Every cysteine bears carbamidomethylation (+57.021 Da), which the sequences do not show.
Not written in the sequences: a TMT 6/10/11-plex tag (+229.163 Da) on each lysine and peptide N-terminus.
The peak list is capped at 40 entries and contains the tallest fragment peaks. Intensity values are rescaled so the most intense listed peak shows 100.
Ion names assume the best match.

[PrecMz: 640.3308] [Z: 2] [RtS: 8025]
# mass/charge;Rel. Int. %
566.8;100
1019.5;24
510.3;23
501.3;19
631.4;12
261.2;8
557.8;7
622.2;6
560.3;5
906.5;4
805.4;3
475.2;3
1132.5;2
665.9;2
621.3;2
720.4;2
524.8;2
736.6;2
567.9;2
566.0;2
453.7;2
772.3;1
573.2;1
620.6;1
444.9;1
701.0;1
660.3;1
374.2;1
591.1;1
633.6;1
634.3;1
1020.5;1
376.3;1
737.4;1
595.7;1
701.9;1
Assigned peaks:
261.2  y(2)
475.2  y(4)
560.3  b(4)
631.4  precursor-H2O²⁺
805.4  b(7)
906.5  b(8)
1019.5  b(9)
1020.5  b(9) isotope
1132.5  b(10)
Proposed peptide: DGSASGTTLLE
Probability: 0.99
Alternatives: -
Modifications: only the fixed ones | Calculated mass: 1278.6506 Da | Error: -2.8 ppm | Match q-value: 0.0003 | Specificity: one end was not made by the enzyme | Residues the ladder does not order: D1-A4, S5-T7

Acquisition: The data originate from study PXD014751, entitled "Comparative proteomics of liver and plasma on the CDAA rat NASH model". Derived from Rattus norvegicus. The sample: strain: Han Wistar (RjHan:WI); time: 12 weeks on diet; diet: CDAA and CSAA animals mixed in one TMT plex. Proteins were proteolysed with trypsin. Acquisition details: instrument Orbitrap Fusion Lumos, fragmentation CID. MS2 resolution: low (0.5 m/z tolerance).